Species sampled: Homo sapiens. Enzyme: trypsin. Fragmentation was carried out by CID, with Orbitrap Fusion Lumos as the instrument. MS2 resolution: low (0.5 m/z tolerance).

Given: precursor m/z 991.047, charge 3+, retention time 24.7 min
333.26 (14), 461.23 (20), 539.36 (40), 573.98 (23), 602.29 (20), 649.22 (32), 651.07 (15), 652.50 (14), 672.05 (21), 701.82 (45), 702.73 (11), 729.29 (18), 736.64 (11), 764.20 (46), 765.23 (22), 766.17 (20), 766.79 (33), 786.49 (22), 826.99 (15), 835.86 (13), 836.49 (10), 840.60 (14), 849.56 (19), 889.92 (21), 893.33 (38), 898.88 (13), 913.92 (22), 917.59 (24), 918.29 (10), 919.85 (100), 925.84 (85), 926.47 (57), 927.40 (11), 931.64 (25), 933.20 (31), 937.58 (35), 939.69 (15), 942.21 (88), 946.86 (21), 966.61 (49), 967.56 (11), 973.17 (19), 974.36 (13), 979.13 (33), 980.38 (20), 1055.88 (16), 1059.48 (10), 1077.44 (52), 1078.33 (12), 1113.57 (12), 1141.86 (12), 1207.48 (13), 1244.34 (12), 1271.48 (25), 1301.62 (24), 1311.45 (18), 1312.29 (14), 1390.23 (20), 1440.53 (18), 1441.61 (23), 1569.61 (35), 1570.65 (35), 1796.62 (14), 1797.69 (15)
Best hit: (tmt)-LQEEGGGS(ph)DEEETGS(ph)PSEDGMQSAR - 98%
Modifications: a TMT 6/10/11-plex tag on the N-terminus, phosphorylation on S8 and phosphorylation on S15 | Chemical formula: C107[13C]4H178N31[15N]O57P2S | Backbone bonds with an ion: 14 of 24 | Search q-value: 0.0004 | Protein match: Periodic tryptophan protein 1 homolog (PWP1, Q13610) | Position in protein: 43-67 | Protein's organism: Homo sapiens | Observed mass: 2970.119 Da | Stretches of unproven order: L1-E4, G6-E10, G20-M21, S23-R25
Explained peaks:
mz,ion
333.26,y3
461.23,y4
649.22,y6
764.20,y7
893.33,y8
980.38,y9
1077.44,y10
539.36,y10++
1244.34,y11
1301.62,y12
651.07,y12++
701.82,y13++
766.79,y14++
729.29,b4
786.49,b5
1311.45,b10
1440.53,b11
1569.61,b12
835.86,b13++
1059.48,y10-H2O
602.29,y12-H3PO4++
736.64,b12-H3PO4++
826.99,b13-H2O++
1796.62,b15-H3PO4
898.88,b15-H3PO4++
1141.86,b20-H3PO4++
1271.48,b22-H3PO4++
1390.23,b24-H2O++
1055.88,y19-H2O++ or b18-H3PO4++
765.23,y7 13C
1078.33,y10 13C
1312.29,b10 13C
1570.65,b12 13C
1797.69,b15-H3PO4 13C